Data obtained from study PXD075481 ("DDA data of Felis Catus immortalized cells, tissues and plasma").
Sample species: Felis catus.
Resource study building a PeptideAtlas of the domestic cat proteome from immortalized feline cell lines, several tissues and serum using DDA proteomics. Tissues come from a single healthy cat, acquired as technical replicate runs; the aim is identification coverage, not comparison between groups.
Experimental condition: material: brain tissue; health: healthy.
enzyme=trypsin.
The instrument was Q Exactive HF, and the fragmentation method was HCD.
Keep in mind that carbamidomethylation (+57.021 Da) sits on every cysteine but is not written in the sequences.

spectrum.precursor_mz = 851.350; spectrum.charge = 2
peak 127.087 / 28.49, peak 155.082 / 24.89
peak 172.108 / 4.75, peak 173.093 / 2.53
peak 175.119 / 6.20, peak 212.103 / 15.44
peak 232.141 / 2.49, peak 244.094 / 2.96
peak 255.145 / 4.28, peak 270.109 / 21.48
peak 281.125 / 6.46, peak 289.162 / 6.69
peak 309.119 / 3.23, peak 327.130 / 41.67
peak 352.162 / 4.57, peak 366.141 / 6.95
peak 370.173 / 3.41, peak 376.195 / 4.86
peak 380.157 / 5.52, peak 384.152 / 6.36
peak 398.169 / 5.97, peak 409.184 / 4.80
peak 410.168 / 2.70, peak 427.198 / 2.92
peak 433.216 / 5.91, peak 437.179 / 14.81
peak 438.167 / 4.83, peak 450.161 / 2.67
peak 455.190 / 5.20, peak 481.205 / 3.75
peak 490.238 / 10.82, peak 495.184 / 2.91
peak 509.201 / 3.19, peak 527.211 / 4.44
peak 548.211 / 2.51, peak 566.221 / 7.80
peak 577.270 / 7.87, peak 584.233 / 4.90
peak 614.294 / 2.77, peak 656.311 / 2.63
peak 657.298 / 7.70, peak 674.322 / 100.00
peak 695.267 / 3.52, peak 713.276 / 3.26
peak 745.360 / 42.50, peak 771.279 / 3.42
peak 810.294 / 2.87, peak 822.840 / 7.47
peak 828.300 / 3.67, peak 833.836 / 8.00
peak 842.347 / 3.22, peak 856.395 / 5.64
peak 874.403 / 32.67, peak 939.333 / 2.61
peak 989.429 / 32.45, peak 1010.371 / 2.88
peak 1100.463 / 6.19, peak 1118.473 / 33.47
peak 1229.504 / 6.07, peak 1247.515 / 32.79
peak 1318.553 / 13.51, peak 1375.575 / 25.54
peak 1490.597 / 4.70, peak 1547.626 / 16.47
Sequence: GPGDGAEEDEAPSGGSGGR (very high)
PTMs: none | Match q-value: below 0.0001 | Species: Felis catus | Measured neutral mass: 1700.685 Da | Order taken from the database: none
Explained peaks:
y8: 674.322
y9: 745.360
b4: 327.130
y12: 1118.473
y13: 1247.515
y10: 874.403
y11: 989.429
a2: 127.087
y15: 1375.575
b2: 155.082
int. PGD: 270.109
y17: 1547.626
b3: 212.103
b6-H2O: 437.179
y14: 1318.553
y6: 490.238
y7: 577.270
b7-H2O: 566.221
y8-NH3: 657.298
y18(2+): 822.840
b5-H2O: 366.141
y3: 289.162
b5: 384.152
y1: 175.119
y12-H2O: 1100.463
y13-H2O: 1229.504
int. PGDGA: 398.169
y5: 433.216
y10-H2O: 856.395
b6: 455.190
b7: 584.233
y4: 376.195
y16: 1490.597
int. PGDGAE: 527.211
b9: 828.300
b8-H2O: 695.267
b8: 713.276
b4-H2O: 309.119
p-H2O(2+): 842.347
int. DGA: 244.094
b11-H2O: 1010.371
b9-H2O: 810.294
y8-H2O: 656.311
b10-H2O: 939.333
y2: 232.141